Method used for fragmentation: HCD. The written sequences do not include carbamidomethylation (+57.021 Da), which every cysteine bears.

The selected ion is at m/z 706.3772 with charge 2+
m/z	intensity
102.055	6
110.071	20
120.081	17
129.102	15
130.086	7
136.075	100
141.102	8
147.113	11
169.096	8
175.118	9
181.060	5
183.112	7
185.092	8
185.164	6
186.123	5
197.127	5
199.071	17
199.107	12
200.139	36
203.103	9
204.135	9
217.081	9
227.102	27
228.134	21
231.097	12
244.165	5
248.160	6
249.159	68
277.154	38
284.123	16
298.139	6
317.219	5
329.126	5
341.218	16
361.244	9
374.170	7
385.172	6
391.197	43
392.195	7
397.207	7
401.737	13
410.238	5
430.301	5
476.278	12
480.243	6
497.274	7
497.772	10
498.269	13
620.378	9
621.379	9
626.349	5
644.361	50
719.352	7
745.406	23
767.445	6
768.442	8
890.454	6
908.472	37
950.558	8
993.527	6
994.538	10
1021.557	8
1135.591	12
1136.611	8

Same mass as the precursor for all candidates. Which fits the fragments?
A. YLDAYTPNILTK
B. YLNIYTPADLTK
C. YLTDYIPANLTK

B. Compare the matched b and y ions: 5 for A, 10 for B and 5 for C.

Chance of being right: 99%
Matched peaks:
147.11  y1
248.16  y2
361.24  y3
644.36  y6
745.41  y7
908.47  y8
1021.56  y9
1135.59  y10
277.15  b2
391.20  b3
129.10  y1-H2O
130.09  y1-NH3
626.35  y6-H2O
890.45  y8-H2O
374.17  b3-NH3
249.16  a2
141.10  PA-CO internal
169.10  PA internal
199.11  TP internal
200.14  LN-CO internal
228.13  LN internal
284.12  PAD internal
341.22  LNI internal
385.17  TPAD internal
397.21  PADL internal
136.08  immonium Y